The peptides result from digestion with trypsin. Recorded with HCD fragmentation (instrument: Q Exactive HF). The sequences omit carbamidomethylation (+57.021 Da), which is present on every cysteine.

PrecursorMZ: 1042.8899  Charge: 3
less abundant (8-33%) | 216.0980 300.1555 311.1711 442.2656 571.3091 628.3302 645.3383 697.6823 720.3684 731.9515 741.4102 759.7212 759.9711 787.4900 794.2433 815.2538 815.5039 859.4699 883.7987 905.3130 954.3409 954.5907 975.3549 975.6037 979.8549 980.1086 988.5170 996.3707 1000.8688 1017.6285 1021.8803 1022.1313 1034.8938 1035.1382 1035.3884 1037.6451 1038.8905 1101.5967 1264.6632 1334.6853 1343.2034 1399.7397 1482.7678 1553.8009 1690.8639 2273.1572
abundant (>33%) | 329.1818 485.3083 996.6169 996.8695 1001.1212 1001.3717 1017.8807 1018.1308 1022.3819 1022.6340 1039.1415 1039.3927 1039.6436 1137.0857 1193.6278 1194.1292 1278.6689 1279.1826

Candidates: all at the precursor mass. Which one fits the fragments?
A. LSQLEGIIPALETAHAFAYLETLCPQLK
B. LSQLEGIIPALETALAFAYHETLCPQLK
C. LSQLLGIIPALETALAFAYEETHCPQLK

The answer is A, LSQLEGIIPALETAHAFAYLETLCPQLK.

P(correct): 99%
Peak annotations:
internal LEG: 300.1555
b3-H2O: 311.1711
b3: 329.1818
b4: 442.2656
y4: 485.3083
b5: 571.3091
b6: 628.3302
y5: 645.3383
b7: 741.4102
y7: 859.4699
y8: 988.5170
y9: 1101.5967
y20++: 1137.0857
y21++: 1193.6278
y21++ iso1: 1194.1292
y10: 1264.6632
y23++: 1278.6689
y24-NH3++: 1334.6853
y24++: 1343.2034
y25++: 1399.7397
y12: 1482.7678
y13: 1553.8009
y14: 1690.8639
y20: 2273.1572